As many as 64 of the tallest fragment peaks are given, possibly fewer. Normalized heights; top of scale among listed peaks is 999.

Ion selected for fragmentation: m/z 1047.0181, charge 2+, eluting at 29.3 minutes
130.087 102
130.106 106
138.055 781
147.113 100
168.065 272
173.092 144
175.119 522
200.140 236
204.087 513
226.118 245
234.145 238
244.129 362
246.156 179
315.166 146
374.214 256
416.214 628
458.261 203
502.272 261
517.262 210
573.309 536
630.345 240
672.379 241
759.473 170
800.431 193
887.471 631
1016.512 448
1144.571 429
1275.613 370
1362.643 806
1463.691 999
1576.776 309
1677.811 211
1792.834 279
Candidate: TAKDTLTSMQESQVAQQAR
Certainty: near certain, 99%
Alternative assignments: none close
PTMs: none; Formula: C84H145N27O33S; Calculated monoisotopic mass: 2092.0219 Da; Precursor mass error: -0.1 ppm; Share of listed intensity explained: 78%; Bonds covered: 17 of 18; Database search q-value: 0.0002; From protein: Apolipoprotein C-III (APOC3, P0DN28); Location: 40-58
Labelled peaks:
130.087 102 unassigned
130.106 106 unassigned
138.055 781 unassigned
147.113 100 unassigned
168.065 272 unassigned
173.092 144 b2
175.119 522 y1
200.140 236 int(AK)
204.087 513 unassigned
226.118 245 unassigned
234.145 238 unassigned
244.129 362 int(KD)
246.156 179 y2
315.166 146 int(AKD)
374.214 256 y3
416.214 628 b4
458.261 203 int(KDTL)
502.272 261 y4
517.262 210 b5
573.309 536 y5
630.345 240 b6
672.379 241 y6
759.473 170 unassigned
800.431 193 y7
887.471 631 y8
1016.512 448 y9
1144.571 429 y10
1275.613 370 y11
1362.643 806 y12
1463.691 999 y13
1576.776 309 y14
1677.811 211 y15
1792.834 279 y16

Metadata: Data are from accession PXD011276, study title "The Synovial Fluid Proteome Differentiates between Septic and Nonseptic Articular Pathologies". The biological source of the sample is Equus caballus. Recorded for this sample: material: synovial fluid; health: osteoarthritis; extract: ProteoMiner low-abundance protein enrichment, on-bead tryptic digest. Peptides were generated by digestion with trypsin. The experiment used Q Exactive as its mass spectrometer.